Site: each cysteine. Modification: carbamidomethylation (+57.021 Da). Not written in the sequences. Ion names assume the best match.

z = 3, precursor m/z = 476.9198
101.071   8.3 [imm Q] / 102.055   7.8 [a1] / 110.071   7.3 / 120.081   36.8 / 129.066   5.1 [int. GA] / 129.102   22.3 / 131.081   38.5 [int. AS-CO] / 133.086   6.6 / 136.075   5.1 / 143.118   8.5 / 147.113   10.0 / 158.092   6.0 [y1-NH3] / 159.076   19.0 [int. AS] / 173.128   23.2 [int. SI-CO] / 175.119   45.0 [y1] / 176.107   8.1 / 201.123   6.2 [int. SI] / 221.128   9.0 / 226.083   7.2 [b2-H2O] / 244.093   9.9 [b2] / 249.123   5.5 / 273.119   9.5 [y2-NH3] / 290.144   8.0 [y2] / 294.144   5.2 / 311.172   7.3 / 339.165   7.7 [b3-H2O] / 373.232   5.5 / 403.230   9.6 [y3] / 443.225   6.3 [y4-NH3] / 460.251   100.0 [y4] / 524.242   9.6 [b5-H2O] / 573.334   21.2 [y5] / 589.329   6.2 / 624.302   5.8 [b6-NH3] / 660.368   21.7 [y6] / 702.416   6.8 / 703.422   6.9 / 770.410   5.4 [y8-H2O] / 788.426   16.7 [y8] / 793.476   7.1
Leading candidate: ENLQGVGASIGIDR 0.99
Monoisotopic mass: 1427.7369 Da
Precursor mass error: +0.5 ppm
Matched intensity: 71%
Bonds covered: 8 of 13
Taxon: Helicobacter pylori

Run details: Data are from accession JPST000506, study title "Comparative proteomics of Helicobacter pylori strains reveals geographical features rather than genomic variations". Recorded for this sample: organism: Helicobacter pylori. The proteins had been digested by trypsin.